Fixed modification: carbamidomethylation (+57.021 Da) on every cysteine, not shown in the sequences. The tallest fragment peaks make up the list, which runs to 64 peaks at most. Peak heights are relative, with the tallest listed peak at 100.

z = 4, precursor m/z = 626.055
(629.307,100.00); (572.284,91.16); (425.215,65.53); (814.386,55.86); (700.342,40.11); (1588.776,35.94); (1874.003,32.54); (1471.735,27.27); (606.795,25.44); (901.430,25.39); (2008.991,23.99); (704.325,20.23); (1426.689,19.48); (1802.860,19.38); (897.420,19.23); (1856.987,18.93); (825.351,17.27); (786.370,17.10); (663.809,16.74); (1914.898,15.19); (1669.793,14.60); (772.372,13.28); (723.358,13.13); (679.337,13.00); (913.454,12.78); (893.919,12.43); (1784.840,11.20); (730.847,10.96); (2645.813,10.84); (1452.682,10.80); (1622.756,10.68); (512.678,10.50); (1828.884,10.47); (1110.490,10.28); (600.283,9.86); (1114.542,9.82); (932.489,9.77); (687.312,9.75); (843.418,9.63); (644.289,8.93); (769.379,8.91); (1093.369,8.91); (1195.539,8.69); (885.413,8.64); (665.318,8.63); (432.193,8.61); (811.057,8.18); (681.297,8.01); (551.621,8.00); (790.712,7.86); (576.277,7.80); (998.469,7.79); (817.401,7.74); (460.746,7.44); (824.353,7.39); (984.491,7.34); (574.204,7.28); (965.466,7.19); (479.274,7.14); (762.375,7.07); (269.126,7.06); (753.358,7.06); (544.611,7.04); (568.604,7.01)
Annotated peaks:
425.215 → y3
479.274 → internal-KHNV
572.284 → y4
606.795 → b11++
629.307 → y5
663.809 → b12++
687.312 → b7-NH3
700.342 → y6
769.379 → y13-NH3++
786.370 → b14-NH3++
814.386 → y7
901.430 → b16++
913.454 → y8
965.466 → b18++
1426.689 → y12
1784.840 → b16-NH3
Possible identities:
  AGANYNINEKHNVYVNAGFYSR	probable, 90%
Modified residues: none
Molecular formula: C111H161N33O34
Calculated monoisotopic mass: 2500.1884 Da
Matched intensity: 47%
Bond coverage: 9 of 21
Source protein: TonB-dependent Receptor Plug Domain (SAMN05444388_10978, A0A1M5S0F2)
Protein's organism: Flavobacterium johnsoniae

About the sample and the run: Origin (species): Flavobacterium johnsoniae. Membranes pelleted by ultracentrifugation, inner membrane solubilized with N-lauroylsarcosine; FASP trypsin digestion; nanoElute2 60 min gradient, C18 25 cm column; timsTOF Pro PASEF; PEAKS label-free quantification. Proteolysis: trypsin. Instrument for these spectra: timsTOF Pro.